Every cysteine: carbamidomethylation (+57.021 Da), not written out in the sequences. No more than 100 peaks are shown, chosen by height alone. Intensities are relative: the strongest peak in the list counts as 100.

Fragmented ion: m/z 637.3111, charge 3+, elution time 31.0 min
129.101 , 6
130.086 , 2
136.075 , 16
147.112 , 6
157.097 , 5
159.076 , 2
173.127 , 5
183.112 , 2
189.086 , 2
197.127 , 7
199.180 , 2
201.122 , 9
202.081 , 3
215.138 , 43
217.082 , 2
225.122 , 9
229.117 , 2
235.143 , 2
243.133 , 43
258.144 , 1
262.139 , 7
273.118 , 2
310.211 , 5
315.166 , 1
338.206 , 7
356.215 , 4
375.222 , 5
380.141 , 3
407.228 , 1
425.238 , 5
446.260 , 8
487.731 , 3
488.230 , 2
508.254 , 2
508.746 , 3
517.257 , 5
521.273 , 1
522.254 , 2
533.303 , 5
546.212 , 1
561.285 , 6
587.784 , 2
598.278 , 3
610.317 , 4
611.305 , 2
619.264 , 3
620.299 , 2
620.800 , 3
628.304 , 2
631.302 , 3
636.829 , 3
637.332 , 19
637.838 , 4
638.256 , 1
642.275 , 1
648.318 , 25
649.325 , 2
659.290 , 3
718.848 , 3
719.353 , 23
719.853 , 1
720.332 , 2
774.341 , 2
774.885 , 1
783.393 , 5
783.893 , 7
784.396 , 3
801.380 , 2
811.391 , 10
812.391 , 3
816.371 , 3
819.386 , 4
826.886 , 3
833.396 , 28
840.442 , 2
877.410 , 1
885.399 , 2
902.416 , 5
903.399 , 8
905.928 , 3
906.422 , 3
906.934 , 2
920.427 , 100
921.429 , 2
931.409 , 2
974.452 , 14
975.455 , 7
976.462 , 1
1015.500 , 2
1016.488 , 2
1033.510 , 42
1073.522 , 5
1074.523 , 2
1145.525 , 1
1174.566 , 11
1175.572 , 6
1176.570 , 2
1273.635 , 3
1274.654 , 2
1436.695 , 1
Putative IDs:
1) VGTSEYVTVYYDSGNKK - 99%
Modified residues: none; Precursor mass error: +0.5 ppm; Backbone bonds with an ion: 12 of 16; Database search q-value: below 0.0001
Assigned peaks: 129.101 = a2 | 130.086 = y1-NH3 | 136.075 = immonium Y | 147.112 = y1 | 157.097 = b2 | 258.144 = b3 | 380.141 = internal SEY | 487.731 = y8++ | 488.230 = y8++ M+1 | 533.303 = y5 | 587.784 = y10++ | 619.264 = b6-H2O | 631.302 = parent-H2O+++ | 648.318 = y6 | 649.325 = y6 M+1 | 718.848 = y12++ | 811.391 = y7 | 812.391 = y7 M+1 | 819.386 = b8-H2O | 826.886 = y14++ | 877.410 = y15++ | 905.928 = y16++ | 906.422 = y16++ M+1 | 974.452 = y8 | 975.455 = y8 M+1 | 976.462 = y8 M+2 | 1073.522 = y9 | 1074.523 = y9 M+1 | 1174.566 = y10 | 1175.572 = y10 M+1 | 1176.570 = y10 M+2 | 1273.635 = y11 | 1436.695 = y12

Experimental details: The sample is from Caenorhabditis elegans. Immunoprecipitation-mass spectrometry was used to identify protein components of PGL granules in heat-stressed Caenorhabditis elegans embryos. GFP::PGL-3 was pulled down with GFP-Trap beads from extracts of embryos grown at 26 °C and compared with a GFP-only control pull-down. Experimental condition: material: embryos; treatment: heat stress (26 °C); extract: GFP-Trap immunoprecipitation. The protease here was trypsin. Fragment spectra were generated by HCD and measured on Orbitrap Exploris 480.